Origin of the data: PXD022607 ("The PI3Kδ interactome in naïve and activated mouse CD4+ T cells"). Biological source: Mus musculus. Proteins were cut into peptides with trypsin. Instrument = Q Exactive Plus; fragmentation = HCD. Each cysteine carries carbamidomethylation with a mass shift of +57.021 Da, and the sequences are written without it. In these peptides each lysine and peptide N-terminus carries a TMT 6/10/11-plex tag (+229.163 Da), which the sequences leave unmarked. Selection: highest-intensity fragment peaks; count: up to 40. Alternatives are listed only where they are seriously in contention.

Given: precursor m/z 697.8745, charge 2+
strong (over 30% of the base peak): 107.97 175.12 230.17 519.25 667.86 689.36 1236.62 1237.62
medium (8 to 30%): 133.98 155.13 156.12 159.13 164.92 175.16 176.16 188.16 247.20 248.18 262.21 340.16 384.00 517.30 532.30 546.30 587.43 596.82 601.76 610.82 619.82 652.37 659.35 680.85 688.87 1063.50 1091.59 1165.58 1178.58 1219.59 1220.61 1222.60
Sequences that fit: {"KCESQER": 0.95}
Chemical formula: C51[13C]8H101N15[15N]2O19S | Mass error: -3.2 ppm | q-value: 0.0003 | Stretches of unproven order: C2-E3, S4-Q5
Fragment ions: y1 (175.12), parent-NH3²⁺ (689.36), cleaved tag (230.17), y4 (519.25), b6²⁺ (610.82), b5²⁺ (546.30), b1 (587.43), parent-H2O²⁺ (688.87), b5 (1091.59)